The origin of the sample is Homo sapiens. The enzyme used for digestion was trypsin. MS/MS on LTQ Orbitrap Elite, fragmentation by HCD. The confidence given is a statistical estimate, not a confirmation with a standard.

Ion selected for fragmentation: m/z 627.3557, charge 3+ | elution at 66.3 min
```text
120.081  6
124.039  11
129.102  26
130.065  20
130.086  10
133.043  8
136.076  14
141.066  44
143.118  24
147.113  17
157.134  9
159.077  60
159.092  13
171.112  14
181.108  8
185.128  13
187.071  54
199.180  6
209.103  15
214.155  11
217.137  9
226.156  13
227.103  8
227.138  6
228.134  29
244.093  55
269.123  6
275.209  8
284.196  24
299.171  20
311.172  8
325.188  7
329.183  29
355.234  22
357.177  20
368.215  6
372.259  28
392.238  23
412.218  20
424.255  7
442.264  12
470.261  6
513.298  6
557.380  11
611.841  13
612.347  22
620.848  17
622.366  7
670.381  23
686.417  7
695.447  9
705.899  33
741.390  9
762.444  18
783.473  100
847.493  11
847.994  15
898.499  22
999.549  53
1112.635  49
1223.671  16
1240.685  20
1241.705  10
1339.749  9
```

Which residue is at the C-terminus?
The residue is lysine (K).

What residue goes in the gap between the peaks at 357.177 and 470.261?
They sit 113.084 apart, and that matches leucine or isoleucine (L/I) (residue mass 113.084).

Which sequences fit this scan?
GEGLLAVQITDPEGKPKK
Probability: 0.99

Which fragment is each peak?
129.102 (y1-18) | 130.086 (y1-17) | 143.118 (int. GL-28) | 147.113 (y1) | 157.134 (int. LA-28) | 159.077 (a2) | 171.112 (int. GL) | 185.128 (int. LA) | 187.071 (b2) | 226.156 (int. KP) | 227.103 (int. PE) | 228.134 (int. VQ) | 244.093 (b3) | 275.209 (y2) | 284.196 (int. GLL) | 299.171 (int. AVQ) | 329.183 (a4) | 355.234 (y3-17) | 357.177 (b4) | 372.259 (y3) | 392.238 (y7^2) | 412.218 (int. PEGK) | 442.264 (a5) | 470.261 (b5) | 557.380 (y5) | 611.841 (y11-18^2) | 620.848 (y11^2) | 670.381 (y12^2) | 686.417 (y6) | 705.899 (y13^2) | 762.444 (y14^2) | 783.473 (y7) | 847.493 (y16^2) | 847.994 (y16^2 M+1) | 898.499 (y8) | 999.549 (y9) | 1112.635 (y10) | 1223.671 (y11-17) | 1240.685 (y11) | 1339.749 (y12)

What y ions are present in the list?
y1, y2, y3, y5, y6, y7, y8, y9, y10, y11, y12, y13, y14 and y16.

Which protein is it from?
Filamin-A (FLNA, P21333), residues 1576 to 1593.